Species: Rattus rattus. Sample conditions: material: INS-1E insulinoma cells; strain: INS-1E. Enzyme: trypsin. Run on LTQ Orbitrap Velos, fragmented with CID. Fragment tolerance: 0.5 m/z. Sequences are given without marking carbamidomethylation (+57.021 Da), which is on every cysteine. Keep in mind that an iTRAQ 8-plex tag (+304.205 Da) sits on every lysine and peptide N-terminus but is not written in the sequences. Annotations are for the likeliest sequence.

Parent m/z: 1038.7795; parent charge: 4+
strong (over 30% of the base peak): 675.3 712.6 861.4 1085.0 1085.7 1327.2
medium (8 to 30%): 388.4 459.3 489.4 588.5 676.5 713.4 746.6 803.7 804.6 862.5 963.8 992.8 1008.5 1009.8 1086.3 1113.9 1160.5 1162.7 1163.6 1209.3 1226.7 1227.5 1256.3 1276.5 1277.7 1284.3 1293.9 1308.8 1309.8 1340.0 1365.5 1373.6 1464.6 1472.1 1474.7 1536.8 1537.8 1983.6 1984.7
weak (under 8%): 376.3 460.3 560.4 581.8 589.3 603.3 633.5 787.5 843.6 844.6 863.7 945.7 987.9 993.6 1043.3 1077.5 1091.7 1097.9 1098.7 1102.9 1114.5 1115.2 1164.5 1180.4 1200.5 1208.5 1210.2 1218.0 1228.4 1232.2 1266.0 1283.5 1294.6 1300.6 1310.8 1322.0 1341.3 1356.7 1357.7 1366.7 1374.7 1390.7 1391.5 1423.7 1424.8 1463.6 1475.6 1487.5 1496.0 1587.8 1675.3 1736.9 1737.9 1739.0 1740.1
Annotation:
- y3, 388.4
- y4, 459.3
- y5, 588.5
- y6, 675.3
- y8, 861.4
- y9, 1008.5
- y11, 1373.6
- y12, 1474.7
- y13, 1587.8
- y17++, 992.8
- y20++, 1308.8
- y21++, 1365.5
- y23++, 1496.0
- y27+++, 1160.5
- b1, 376.3
- b2, 489.4
- b3, 560.4
- b5, 803.7
- b7, 1091.7
- b8, 1162.7
- b9, 1276.5
- b10, 1423.7
- b10++, 712.6
- b11, 1536.8
- b13, 1736.9
- b14++, 1085.0
- b15++, 1113.9
- b18++, 1283.5
- b19++, 1340.0
- y7-NH3, 787.5
- y19-H2O++, 1256.3
- b6-H2O, 945.7
- y16++ or b6, 963.8
- y10 or b17++, 1226.7
- y4 M+1, 460.3
- y5 M+1, 589.3
- y6 M+1, 676.5
- y8 M+1, 862.5
- b8 M+1, 1163.6
- y11 M+1, 1374.7
- b10 M+1, 1424.8
- y12 M+1, 1475.6
- b11 M+1, 1537.8
- b13 M+1, 1737.9
Sequence: AIANECQANFISIKGPELLTM[Oxidation]W[Dioxidation]FGESEANVR (90%)
Modifications: oxidation on M21 and dioxidation on W22
Theoretical neutral mass: 4151.0917 Da
Backbone bonds with an ion: 22 of 30
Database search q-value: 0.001
From protein: Transitional endoplasmic reticulum ATPase (Vcp, P46462)
Protein positions: 530-560
Residues the ladder does not order: C6-Q7, S12-I13, P16-L18, M21-W22, G24-E25, N29-R31